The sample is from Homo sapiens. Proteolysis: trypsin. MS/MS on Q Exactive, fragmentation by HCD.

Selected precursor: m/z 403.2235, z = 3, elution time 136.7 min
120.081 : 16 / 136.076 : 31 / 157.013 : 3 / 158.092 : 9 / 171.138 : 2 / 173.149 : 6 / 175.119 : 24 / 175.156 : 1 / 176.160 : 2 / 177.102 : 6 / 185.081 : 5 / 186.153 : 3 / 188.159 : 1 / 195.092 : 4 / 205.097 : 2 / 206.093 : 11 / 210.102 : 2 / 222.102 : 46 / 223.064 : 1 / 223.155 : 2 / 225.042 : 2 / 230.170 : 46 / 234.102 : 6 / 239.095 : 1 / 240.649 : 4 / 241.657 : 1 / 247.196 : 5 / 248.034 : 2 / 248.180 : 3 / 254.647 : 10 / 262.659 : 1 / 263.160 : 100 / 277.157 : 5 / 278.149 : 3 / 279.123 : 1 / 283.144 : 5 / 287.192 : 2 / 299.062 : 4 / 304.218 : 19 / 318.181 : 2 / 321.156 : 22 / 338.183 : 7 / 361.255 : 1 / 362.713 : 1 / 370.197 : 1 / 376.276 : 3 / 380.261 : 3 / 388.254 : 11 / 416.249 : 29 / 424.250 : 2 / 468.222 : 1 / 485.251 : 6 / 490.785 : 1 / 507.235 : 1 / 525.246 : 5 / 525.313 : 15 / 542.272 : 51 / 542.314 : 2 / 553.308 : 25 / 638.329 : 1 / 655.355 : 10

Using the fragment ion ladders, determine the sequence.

The precursor's neutral mass is 1206.649 Da, given m/z 403.2235 and charge 3+.

y ions read from the C-terminal end; the starting point is water plus a proton (19.018):
y1 175.119: +156.101 = R
y2 338.183: +163.064 = Y
y3 485.251: +147.068 = F
y4 542.272: +57.021 = G
y5 655.355: +113.083 = L/I
What remains between the final y ion and the whole peptide (MH+)? 552.30 = a gap that could be H + W, after taking off the terminal +229.16

b ions, from the N-terminus, starting at a proton (1.007):
b1 416.249: +415.242 = W with the terminal +229.16
b2 553.308: +137.059 = H

Spectrum assigned to (tmt)-WHLGFYR (calc. 1206.650 Da). Note that the steps do not separate L from I.

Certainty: 0.99
Assignments: 120.081 is immonium F; 136.076 is immonium Y; 158.092 is y1-NH3; 175.119 is y1; 177.102 is int. GF-CO; 205.097 is int. GF; 230.170 is cleaved tag; 277.157 is b2++; 318.181 is int. LGF; 321.156 is y2-NH3; 338.183 is y2; 388.254 is a1; 416.249 is b1; 468.222 is y3-NH3; 485.251 is y3; 525.246 is y4-NH3; 525.313 is a2; 542.272 is y4; 553.308 is b2; 638.329 is y5-NH3; 655.355 is y5